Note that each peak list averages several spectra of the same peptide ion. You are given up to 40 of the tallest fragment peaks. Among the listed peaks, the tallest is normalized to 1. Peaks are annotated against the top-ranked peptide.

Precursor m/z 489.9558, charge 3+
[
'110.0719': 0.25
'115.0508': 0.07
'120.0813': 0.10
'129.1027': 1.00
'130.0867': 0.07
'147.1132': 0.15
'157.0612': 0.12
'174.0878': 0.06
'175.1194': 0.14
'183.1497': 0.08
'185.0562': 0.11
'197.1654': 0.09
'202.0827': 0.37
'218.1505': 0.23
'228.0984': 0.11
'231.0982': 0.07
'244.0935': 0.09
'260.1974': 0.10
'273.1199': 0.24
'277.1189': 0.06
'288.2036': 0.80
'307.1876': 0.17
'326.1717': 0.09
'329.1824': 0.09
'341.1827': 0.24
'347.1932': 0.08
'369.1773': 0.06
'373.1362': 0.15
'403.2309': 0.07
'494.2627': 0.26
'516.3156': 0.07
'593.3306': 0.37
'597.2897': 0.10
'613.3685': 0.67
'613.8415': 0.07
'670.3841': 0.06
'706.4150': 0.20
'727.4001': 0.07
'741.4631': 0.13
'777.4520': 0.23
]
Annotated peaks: 288.2036 -> y2 | 613.3685 -> y5 | 307.1876 -> y5 2+ | 373.1362 -> int. DQE | 175.1194 -> y1 | 741.4631 -> y6 | 597.2897 -> b5-NH3 | 326.1717 -> int. PLD | 613.8415 -> y10 2+ | 403.2309 -> y3 | 516.3156 -> y4 | 727.4001 -> b6 | 670.3841 -> y11 2+
Candidate: KIDQEIKPLDLR
Confidence: 0.99
Molecular formula: C65H114N18O20
Matched intensity: 35%
Bond coverage: 8 of 11
Residues the ladder does not order: D3-I6

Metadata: Sample from Escherichia coli. The peptide ions were fragmented by HCD.